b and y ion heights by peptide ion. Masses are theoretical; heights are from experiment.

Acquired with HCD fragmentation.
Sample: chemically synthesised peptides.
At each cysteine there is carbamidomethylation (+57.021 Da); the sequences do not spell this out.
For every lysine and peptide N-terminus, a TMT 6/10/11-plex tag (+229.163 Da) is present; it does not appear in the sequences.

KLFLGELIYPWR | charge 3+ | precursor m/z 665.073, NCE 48
175.1190 579 y1+
294.2177 340 b1++
350.7597 300 b2++
361.1983 40 y2+
424.2939 340 b3++
458.2510 240 y3+
480.8360 130 b4++
509.3467 290 b5++
573.8680 999 b6++
587.4281 110 b1+
621.3143 140 y4+
630.4100 290 b7++
700.5121 60 b2+
734.3984 50 y5+
847.4825 70 y6+
1033.5465 70 y8+
1146.7288 70 b6+

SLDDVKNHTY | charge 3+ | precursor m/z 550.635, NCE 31
182.0812 50 y1+
283.1288 90 y2+
317.2022 20 b1+
420.1878 40 y3+
430.2863 10 b2+
446.2479 10 y5++
495.7821 40 y6++
534.2307 10 y4+
545.3132 270 b3+
553.2956 30 y7++
558.8369 360 b6++
615.8583 999 b7++
660.3402 270 b4+
684.3878 190 b8++
759.4086 30 b5+
891.4886 10 y5+

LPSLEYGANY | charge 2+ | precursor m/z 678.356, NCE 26
182.0812 60 y1+
296.1241 250 y2+
343.2543 120 b1+
367.1612 20 y3+
424.1827 30 y4+
527.3391 50 b3+
587.2460 60 y5+
640.4232 190 b4+
769.4657 999 b5+
932.5291 360 b6+
989.5505 280 b7+
1013.4575 10 y9+
1060.5876 529 b8+
1174.6306 70 b9+

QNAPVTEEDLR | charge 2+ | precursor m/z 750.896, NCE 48
175.1190 569 y1+
288.2030 999 y2+
358.2288 310 b1+
403.2299 50 y3+
472.2717 390 b2+
532.2725 20 y4+
543.3088 230 b3+
640.3616 30 b4+
739.4300 30 b5+
762.3629 10 y6+
958.4840 10 y8+